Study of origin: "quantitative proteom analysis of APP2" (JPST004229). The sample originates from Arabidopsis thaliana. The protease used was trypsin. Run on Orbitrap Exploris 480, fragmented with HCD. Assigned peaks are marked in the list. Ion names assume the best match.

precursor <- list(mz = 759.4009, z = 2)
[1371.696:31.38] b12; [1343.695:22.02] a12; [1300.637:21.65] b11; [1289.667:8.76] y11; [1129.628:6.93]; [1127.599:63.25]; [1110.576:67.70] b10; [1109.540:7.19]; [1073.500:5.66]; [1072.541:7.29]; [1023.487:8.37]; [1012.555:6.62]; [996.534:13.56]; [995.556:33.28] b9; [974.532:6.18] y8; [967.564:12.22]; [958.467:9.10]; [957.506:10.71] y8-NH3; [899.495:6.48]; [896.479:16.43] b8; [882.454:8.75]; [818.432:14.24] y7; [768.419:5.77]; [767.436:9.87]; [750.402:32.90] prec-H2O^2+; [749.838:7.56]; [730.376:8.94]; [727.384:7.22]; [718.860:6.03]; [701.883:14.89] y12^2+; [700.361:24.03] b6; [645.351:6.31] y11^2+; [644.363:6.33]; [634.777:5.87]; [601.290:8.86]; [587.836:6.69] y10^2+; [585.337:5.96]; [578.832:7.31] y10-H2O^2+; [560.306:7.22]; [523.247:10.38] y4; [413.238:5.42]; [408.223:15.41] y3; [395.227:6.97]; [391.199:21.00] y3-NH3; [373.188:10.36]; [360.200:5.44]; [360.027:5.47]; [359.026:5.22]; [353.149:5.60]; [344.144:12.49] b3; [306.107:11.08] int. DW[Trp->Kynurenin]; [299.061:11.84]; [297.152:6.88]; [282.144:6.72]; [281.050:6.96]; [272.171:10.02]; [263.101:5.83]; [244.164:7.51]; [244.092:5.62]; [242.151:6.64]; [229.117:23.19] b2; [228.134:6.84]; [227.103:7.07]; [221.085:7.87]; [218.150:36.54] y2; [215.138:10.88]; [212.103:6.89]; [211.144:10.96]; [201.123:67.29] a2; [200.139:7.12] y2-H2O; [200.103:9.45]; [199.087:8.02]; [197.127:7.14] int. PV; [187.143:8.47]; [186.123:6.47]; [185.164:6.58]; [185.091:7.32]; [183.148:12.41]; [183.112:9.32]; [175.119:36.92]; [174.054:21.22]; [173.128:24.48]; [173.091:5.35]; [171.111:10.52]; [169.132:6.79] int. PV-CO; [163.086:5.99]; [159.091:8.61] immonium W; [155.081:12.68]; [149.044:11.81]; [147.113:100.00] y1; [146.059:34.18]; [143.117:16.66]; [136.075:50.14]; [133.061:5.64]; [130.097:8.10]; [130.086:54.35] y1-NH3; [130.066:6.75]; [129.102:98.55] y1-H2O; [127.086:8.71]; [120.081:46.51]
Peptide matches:
  DLDTVRPVVDW[Trp->Kynurenin]AK, 90%
Formula: C67H108N18O22; Calculated monoisotopic mass: 1516.7886 Da; Explained intensity: 51%; Bond coverage: 10 of 12; Measured neutral mass: 1516.787 Da; Order not shown by the fragments: T4-V5, P7-V8